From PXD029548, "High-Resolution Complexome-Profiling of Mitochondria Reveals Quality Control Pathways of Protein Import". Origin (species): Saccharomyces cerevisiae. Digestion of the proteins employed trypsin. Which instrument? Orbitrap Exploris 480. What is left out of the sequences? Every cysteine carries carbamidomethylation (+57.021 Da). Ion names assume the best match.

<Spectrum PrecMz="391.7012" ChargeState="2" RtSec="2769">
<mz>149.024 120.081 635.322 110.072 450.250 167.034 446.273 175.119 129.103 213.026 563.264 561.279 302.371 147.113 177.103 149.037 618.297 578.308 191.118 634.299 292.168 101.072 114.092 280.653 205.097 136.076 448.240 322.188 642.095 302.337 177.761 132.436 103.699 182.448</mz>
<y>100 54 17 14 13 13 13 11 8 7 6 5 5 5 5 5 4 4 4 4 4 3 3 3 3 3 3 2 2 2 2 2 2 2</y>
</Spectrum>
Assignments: 175.119 y(1) +R; 322.188 y(2) +F; 450.250 y(4) +GA; 578.308 y(5) +Q; 635.322 y(6) +G; 205.097 b(2) +FG; 561.279 y(5)-NH3; 618.297 y(6)-NH3; 177.103 a(2); 101.072 imm(Q); 120.081 imm(F)
Matches: {"FGQGAFR": "99%"}
Formula: C36H51N11O9 | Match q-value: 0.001 | Protein: Mitochondrial hydrolase YKR070W (YKR070W, P36151) | Protein positions: 218-224 | Protein's organism: Saccharomyces cerevisiae | Neutral mass: 781.388 Da